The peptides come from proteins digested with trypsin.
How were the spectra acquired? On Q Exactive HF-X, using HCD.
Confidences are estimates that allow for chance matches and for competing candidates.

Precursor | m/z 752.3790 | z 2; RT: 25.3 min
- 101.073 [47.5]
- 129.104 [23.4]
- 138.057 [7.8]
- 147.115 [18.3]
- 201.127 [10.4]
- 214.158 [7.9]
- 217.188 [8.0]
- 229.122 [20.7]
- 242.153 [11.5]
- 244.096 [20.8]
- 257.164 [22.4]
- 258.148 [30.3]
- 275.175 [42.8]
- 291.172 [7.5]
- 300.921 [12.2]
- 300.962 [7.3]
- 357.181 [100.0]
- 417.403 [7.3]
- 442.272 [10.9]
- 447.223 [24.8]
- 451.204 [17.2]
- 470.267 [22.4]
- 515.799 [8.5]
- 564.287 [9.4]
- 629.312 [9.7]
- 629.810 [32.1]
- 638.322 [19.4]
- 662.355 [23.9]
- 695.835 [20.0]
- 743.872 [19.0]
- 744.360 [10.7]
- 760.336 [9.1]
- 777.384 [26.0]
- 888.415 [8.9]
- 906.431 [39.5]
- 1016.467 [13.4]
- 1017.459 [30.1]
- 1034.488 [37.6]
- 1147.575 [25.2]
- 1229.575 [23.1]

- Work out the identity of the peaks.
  [(147.115, "y(1)"), (275.175, "y(2)"), (447.223, "y(4)"), (662.355, "y(6)"), (777.384, "y(7)"), (906.431, "y(8)"), (1034.488, "y(9)"), (1147.575, "y(10)"), (638.322, "y(11) 2+"), (695.835, "y(12) 2+"), (229.122, "b(2)"), (357.181, "b(3)"), (470.267, "b(4)"), (1229.575, "b(11)"), (129.104, "y(1)-H2O"), (257.164, "y(2)-H2O"), (258.148, "y(2)-NH3"), (888.415, "y(8)-H2O"), (1017.459, "y(9)-NH3"), (629.312, "y(11)-H2O 2+"), (629.810, "y(11)-NH3 2+"), (201.127, "a(2)"), (442.272, "a(4)"), (214.158, "QL-CO internal"), (242.153, "QL internal"), (244.096, "DQ internal"), (101.073, "immonium Q")]

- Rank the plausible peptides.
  {"LDQLQEDSKGDQK": 0.99}

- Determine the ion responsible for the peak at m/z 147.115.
  m/z: 147.115 | Ion: y(1) | Description: the last residue (K), charge 1+

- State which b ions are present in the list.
  b2, b3, b4 and b11.

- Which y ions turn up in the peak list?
  y1, y2, y4, y6, y7, y8, y9, y10, y11 and y12.

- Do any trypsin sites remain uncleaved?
  The enzyme failed to cut after K9, giving a count of 1.